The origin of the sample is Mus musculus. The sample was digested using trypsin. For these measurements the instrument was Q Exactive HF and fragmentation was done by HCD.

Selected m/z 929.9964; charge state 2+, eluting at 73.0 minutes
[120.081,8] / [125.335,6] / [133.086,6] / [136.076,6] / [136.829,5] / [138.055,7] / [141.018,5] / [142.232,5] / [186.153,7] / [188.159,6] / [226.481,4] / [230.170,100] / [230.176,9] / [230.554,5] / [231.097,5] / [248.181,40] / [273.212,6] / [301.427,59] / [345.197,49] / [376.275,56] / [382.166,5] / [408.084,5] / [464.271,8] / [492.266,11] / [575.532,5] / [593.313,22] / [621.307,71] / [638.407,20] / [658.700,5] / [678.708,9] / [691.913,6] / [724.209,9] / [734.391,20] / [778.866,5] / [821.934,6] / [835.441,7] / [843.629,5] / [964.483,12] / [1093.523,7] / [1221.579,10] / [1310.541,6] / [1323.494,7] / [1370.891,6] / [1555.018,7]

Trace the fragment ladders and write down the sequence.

The precursor is at m/z 929.9964, its charge is 2+, and its neutral mass is 1857.978 Da.

Start at 1.007 (a proton) and follow the b series from the N-terminus:
b1 345.197: +344.190 = D with the terminal +229.16
b2 492.266: +147.069 = F
b3 621.307: +129.041 = E
b4 734.391: +113.084 = L/I
b5 835.441: +101.050 = T
b6 964.483: +129.042 = E
b7 1093.523: +129.040 = E
b8 1221.579: +128.056 = Q
Step from the last b ion to MH+ less water: 619.40 = unidentified residues

Together the steps give [TMT6plex]-DFELTEEQ<gap 619.40>, with each open stretch written as its mass. Each L may be isoleucine.

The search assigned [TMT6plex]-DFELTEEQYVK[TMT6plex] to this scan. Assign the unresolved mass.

- YVK[TMT6plex]: calculated 619.390, observed 619.40
Peptide mass: 1857.977 Da (calculated).

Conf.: 0.99
Fragment assignments:
120.081 Imm-F
136.076 Imm-Y
230.170 whole tag
231.097 int. TE
345.197 b1
376.275 y1
464.271 a2
492.266 b2
593.313 a3
621.307 b3
638.407 y3
734.391 b4
835.441 b5
964.483 b6
1093.523 b7
1221.579 b8